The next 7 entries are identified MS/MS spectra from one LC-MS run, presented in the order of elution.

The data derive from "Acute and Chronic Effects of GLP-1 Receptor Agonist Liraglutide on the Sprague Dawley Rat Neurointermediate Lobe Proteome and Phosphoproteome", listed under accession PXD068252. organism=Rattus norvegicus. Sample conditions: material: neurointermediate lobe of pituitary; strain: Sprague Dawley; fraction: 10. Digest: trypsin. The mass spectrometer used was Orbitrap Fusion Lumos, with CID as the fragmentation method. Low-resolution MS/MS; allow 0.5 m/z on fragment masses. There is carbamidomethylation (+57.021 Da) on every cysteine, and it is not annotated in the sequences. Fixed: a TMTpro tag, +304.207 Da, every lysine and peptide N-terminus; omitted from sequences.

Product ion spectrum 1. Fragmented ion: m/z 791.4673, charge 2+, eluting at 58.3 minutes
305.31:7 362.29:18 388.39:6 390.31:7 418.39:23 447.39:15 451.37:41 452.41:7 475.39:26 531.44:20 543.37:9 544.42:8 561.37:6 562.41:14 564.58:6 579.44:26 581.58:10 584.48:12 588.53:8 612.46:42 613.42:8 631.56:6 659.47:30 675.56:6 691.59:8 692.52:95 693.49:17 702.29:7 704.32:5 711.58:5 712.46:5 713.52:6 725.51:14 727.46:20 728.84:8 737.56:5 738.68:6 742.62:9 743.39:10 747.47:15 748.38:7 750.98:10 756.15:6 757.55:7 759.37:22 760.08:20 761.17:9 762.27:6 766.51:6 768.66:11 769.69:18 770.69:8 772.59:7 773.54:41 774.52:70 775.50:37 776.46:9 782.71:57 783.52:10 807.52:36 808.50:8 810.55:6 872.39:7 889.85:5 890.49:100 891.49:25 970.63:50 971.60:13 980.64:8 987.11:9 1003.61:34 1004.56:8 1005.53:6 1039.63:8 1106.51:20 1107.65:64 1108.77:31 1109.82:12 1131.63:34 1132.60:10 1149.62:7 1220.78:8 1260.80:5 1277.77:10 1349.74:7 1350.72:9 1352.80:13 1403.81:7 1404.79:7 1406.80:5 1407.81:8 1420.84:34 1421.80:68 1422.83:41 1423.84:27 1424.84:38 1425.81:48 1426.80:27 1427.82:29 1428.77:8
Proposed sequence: GLHYDIQK
Certainty: firm
PTMs: only the fixed ones | Calculated mass: 1580.9172 Da | Precursor error: +1.8 ppm | Neutral mass: 1580.920 Da
Annotation: b1 = 362.29, a2 = 447.39, y1 = 451.37, y1 isotope = 452.41, b2 = 475.39, y2-H2O = 561.37, y2-NH3 = 562.41, y2 = 579.44, a3 = 584.48, b3 = 612.46, b3 isotope = 613.42, y3-NH3 = 675.56, y3 = 692.52, y3 isotope = 693.49, a4 = 747.47, b4-H2O = 757.55, p-H2O++ = 782.71, y4 = 807.52, y4 isotope = 808.50, b5 = 890.49, b5 isotope = 891.49, y5 = 970.63, y5 isotope = 971.60, b6 = 1003.61, b6 isotope = 1004.56, y6 = 1107.65, y6 isotope = 1108.77, b7 = 1131.63, b7 isotope = 1132.60, y7 = 1220.78

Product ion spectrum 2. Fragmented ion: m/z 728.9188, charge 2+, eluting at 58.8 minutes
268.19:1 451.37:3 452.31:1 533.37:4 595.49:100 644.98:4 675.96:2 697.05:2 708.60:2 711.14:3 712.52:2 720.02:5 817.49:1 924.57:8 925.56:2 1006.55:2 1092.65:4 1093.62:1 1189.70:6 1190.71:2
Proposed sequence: FTSPPGDK
Certainty: good
PTMs: only the fixed ones | Calculated mass: 1455.8219 Da | Precursor error: +0.8 ppm | Source protein: Phosphatidylinositol-4-phosphate 3-kinase, catalytic subunit type 2 beta (Pik3c2b, A0A0G2K1Q0) | Neutral mass: 1455.823 Da
Annotation: y1 = 451.37, p-H2O++ = 720.02, b7 = 1006.55

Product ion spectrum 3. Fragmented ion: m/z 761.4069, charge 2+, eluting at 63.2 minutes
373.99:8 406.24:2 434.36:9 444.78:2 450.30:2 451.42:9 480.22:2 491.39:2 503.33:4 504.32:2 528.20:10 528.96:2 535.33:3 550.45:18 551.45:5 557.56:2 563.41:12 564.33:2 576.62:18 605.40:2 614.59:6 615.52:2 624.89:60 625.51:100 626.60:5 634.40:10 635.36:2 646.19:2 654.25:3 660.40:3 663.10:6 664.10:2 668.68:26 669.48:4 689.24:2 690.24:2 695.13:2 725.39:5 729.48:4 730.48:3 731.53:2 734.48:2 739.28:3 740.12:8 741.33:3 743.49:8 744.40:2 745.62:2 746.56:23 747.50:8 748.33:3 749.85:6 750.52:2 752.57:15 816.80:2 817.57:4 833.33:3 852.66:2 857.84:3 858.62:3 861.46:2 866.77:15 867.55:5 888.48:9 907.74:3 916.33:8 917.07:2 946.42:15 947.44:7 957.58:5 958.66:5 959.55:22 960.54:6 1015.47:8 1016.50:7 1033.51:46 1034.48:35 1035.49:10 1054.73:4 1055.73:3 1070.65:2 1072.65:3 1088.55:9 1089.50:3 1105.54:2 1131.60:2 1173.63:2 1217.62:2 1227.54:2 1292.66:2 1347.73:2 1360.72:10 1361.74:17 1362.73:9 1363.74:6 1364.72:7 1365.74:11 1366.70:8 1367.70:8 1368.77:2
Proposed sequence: EEPVEALTSSR
Certainty: good
PTMs: only the fixed ones | Calculated mass: 1520.8007 Da | Precursor error: -0.9 ppm | Source protein: Latent-transforming growth factor beta-binding protein 1 (Ltbp1, Q00918) | Neutral mass: 1520.799 Da
Annotation: b1 = 434.36, y4 = 450.30, a2 = 535.33, y5 or b2 = 563.41, y6 = 634.40, y6 isotope = 635.36, b3 = 660.40, p-H2O++ = 752.57, b5 = 888.48, y9 or b6 = 959.55, b7 = 1072.65, y10 = 1088.55, y10 isotope = 1089.50, b8 = 1173.63, b10 = 1347.73

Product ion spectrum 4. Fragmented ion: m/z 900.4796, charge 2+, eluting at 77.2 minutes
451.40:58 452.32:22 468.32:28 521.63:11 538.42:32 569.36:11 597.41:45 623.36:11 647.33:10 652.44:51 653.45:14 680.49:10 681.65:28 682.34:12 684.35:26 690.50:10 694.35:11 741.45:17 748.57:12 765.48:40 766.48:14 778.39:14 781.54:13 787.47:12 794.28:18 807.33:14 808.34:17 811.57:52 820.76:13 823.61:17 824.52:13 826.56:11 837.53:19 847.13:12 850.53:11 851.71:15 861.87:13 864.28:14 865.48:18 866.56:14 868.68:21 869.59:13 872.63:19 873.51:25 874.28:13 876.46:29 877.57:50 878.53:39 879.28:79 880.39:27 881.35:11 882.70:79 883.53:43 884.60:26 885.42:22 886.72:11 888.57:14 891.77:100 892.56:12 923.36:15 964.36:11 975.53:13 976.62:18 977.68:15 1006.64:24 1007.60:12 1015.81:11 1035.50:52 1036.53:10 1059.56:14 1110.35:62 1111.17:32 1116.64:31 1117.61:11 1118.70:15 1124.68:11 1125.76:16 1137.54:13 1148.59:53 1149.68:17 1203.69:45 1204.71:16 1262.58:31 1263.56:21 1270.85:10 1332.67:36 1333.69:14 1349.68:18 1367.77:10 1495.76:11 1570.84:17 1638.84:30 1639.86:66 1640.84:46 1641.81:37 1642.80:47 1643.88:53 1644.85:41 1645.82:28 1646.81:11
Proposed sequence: YESGYMLNSK
Certainty: firm
PTMs: only the fixed ones | Calculated mass: 1798.9421 Da | Precursor error: +1.4 ppm | Source protein: Caveolae-associated protein 2 (Cavin2, Q66H98) | Neutral mass: 1798.945 Da
Annotation: y1 = 451.40, y1 isotope = 452.32, b1 = 468.32, y2 = 538.42, a2 = 569.36, b2 = 597.41, y3 = 652.44, y3 isotope = 653.45, b3 = 684.35, b4 = 741.45, y4 = 765.48, y4 isotope = 766.48, p-H2O++ = 891.77, b6 = 1035.50, b6 isotope = 1036.53, y6 = 1059.56, y7 = 1116.64, y7 isotope = 1117.61, b7 = 1148.59, b7 isotope = 1149.68, y8 = 1203.69, y8 isotope = 1204.71, b8 = 1262.58, b8 isotope = 1263.56, y9 = 1332.67, y9 isotope = 1333.69, b9 = 1349.68

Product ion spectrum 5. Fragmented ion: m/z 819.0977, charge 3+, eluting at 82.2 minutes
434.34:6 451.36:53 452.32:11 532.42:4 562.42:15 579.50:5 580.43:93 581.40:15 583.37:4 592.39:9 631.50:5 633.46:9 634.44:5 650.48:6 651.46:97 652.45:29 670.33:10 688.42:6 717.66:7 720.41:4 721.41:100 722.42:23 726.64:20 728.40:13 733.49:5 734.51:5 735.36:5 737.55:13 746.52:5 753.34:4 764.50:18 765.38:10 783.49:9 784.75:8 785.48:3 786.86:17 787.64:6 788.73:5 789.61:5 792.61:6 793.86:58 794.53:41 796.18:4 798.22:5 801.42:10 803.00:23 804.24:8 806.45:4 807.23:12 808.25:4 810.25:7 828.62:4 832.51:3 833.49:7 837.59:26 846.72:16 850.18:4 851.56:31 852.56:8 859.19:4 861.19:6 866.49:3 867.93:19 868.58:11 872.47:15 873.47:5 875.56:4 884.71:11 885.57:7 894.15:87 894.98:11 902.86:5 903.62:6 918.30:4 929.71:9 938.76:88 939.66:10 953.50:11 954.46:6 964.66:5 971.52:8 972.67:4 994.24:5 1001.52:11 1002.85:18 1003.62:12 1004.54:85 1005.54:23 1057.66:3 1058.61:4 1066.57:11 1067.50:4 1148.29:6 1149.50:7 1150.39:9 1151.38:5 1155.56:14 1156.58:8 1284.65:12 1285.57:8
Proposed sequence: ESAEPGEPDSSTLSLAEK
Certainty: firm
PTMs: only the fixed ones | Calculated mass: 2454.2623 Da | Precursor error: +3.7 ppm | Neutral mass: 2454.271 Da
Annotation: y1 = 451.36, y1 isotope = 452.32, y2-H2O = 562.42, y2 = 580.43, y2 isotope = 581.40, b3 = 592.39, y3-H2O = 633.46, y3 = 651.46, b4 = 721.41, b4 isotope = 722.42, y11++ = 726.64, b12-H2O++ = 737.55, y4 = 764.50, y4 isotope = 765.38, b13-H2O++ = 793.86, b13++ = 803.00, b14-H2O++ = 837.59, b14++ = 846.72, y5 = 851.56, y5 isotope = 852.56, y14++ = 867.93, b6 = 875.56, b15-H2O++ = 894.15, b16-H2O++ = 929.71, b16++ = 938.76, y6 = 964.66, b7 = 1004.54, b7 isotope = 1005.54

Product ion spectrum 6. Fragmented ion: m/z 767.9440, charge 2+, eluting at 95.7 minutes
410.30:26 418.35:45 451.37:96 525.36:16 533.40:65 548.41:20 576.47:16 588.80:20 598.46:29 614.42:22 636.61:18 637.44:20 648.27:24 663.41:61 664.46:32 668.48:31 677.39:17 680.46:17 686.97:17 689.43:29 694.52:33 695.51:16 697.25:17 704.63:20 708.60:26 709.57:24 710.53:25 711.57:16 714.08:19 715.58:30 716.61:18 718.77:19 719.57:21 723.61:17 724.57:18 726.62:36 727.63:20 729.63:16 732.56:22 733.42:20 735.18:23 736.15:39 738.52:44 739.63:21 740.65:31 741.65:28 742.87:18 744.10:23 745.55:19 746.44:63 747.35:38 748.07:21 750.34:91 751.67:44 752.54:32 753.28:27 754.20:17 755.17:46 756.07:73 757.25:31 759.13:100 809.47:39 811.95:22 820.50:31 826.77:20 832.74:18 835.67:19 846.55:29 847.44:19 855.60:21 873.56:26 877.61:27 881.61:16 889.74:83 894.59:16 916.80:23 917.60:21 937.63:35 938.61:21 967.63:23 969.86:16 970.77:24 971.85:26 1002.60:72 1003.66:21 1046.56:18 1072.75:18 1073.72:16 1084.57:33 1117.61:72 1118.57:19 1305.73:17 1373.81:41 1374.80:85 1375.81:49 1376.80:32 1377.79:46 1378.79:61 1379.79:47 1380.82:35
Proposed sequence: IDFEQFK
Certainty: firm
PTMs: only the fixed ones | Calculated mass: 1533.8688 Da | Precursor error: +3.0 ppm | Source protein: TBC1 domain family member 9 (Tbc1d9, D3ZXE3) | Neutral mass: 1533.873 Da
Annotation: b1 = 418.35, y1 = 451.37, b2 = 533.40, y2 = 598.46, b3 = 680.46, y3 = 726.62, y3 isotope = 727.63, p-H2O++ = 759.13, b4 = 809.47, y4 = 855.60, b5 = 937.63, b5 isotope = 938.61, y5 = 1002.60, y5 isotope = 1003.66, b6 = 1084.57, y6 = 1117.61, y6 isotope = 1118.57

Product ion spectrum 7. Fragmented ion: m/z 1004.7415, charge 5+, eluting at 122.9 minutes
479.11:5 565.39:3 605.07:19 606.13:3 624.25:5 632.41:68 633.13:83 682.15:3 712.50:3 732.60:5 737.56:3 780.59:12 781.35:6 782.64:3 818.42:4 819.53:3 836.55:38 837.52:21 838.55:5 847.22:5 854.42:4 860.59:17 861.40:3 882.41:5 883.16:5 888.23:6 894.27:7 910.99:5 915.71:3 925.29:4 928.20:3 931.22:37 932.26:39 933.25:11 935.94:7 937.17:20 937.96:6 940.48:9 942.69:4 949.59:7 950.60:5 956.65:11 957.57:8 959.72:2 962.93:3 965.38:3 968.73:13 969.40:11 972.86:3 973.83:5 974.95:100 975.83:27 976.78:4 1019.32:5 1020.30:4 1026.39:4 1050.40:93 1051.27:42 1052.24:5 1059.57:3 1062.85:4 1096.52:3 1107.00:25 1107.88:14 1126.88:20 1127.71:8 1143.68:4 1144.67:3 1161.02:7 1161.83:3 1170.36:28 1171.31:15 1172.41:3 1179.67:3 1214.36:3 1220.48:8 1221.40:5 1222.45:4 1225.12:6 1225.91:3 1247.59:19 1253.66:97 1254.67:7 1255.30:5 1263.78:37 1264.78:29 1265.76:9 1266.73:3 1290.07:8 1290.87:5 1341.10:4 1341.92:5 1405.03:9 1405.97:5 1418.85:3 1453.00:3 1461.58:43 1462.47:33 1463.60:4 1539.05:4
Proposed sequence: SQQQKPEEEAVSSSQSPAATEIPGPLGSDLVPPLPFFNK
Certainty: firm
PTMs: only the fixed ones | Calculated mass: 5018.6699 Da | Precursor error: +0.3 ppm | Source protein: Reticulon-1 (Rtn1, Q64548) | Neutral mass: 5018.671 Da
Annotation: y2 = 565.39, b5++ = 605.07, y8++ = 632.41, y3 = 712.50, b11++ = 932.26, y5 = 956.65, y5 isotope = 957.57, y17++ = 1050.40, y18++ = 1107.00, b15++ = 1126.88, b16++ = 1170.36, y8 = 1263.78, y8 isotope = 1264.78, b19++ = 1290.07, b21++ = 1405.03, b22++ = 1461.58